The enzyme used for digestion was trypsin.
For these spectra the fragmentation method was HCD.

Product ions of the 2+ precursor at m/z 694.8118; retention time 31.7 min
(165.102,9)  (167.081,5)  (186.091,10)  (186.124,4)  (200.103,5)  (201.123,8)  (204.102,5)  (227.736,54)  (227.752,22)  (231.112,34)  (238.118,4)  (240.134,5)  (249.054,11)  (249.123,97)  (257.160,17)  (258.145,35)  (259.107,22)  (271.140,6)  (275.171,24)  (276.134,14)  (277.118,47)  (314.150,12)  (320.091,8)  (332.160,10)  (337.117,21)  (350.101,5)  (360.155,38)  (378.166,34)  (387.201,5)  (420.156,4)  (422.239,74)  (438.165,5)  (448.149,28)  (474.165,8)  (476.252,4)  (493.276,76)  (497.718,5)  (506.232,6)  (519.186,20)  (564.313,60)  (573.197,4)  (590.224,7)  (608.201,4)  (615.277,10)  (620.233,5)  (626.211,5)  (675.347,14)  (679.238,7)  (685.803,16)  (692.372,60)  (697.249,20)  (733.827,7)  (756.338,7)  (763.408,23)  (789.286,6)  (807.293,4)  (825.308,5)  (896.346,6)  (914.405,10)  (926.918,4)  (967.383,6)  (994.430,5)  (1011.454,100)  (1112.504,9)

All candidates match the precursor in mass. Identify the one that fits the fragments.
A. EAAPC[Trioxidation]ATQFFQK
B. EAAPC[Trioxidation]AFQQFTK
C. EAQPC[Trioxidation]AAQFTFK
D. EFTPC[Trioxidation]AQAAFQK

D fits best.

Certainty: good
Peak annotations:
- y9, 1011.454
- a2, 249.123
- y4, 493.276
- y3, 422.239
- y5, 564.313
- y6, 692.372
- b2, 277.118
- b3-H2O, 360.155
- y2-NH3, 258.145
- b3, 378.166
- internal-PC[Trioxidation]AQ, 448.149
- y2, 275.171
- y7, 763.408
- b2-H2O, 259.107
- b6, 697.249
- internal-PC[Trioxidation]AQA, 519.186
- y2-H2O, 257.160
- p-H2O++, 685.803
- internal-FQ, 276.134
- y6-NH3, 675.347
- internal-PC[Trioxidation], 249.054
- y8, 914.405
- y10, 1112.504
- internal-PC[Trioxidation]A, 320.091
- b6-H2O, 679.238
- internal-PC[Trioxidation]AQAA, 590.224
- internal-AQA, 271.140
- b8, 896.346
- y9++, 506.232
- b9, 967.383
- y9-NH3++, 497.718
- b7, 825.308
- internal-AQ, 200.103
- internal-TPC[Trioxidation], 350.101
- y9-NH3, 994.430
- b5, 626.211
- b5-H2O, 608.201
- b7-H2O, 807.293
- y4-NH3, 476.252